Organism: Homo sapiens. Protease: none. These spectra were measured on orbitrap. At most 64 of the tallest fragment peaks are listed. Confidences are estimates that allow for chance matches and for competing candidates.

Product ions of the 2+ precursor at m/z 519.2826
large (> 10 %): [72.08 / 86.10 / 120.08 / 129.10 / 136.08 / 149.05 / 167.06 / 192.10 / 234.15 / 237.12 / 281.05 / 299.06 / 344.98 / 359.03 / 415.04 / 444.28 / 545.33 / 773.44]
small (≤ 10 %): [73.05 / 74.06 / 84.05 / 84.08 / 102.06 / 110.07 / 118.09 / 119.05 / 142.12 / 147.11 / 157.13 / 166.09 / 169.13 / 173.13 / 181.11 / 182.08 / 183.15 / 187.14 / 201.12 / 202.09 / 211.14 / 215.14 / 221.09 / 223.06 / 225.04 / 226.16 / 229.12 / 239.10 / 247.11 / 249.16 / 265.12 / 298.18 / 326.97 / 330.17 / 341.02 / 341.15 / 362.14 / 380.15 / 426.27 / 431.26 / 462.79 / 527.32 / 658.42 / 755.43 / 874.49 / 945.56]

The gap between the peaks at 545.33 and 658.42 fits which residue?
They sit 113.09 apart, and that matches leucine or isoleucine (L/I) (residue mass 113.08).

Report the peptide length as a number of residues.
A total of 9 residues.

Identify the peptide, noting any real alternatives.
YTDLTPLSK (prob. 99%)

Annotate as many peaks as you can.
147.11 → y1
234.15 → y2
444.28 → y4
545.33 → y5
658.42 → y6
773.44 → y7
874.49 → y8
265.12 → b2
380.15 → b3
129.10 → y1-H2O
426.27 → y4-H2O
527.32 → y5-H2O
755.43 → y7-H2O
247.11 → b2-H2O
362.14 → b3-H2O
237.12 → a2
298.18 → internal-PLS
330.17 → internal-TDL
74.06 → imm T
84.08 → imm K-NH3
86.10 → imm L/I
136.08 → imm Y

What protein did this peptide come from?
Endoribonuclease Dicer (DICER1, Q9UPY3), residues 951 to 959.

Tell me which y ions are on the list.
y1, y2, y4, y5, y6, y7 and y8.

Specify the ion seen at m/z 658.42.
m/z 658.42 = y6; the last 6 residues (LTPLSK), charge 1+.

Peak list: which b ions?
b2 and b3.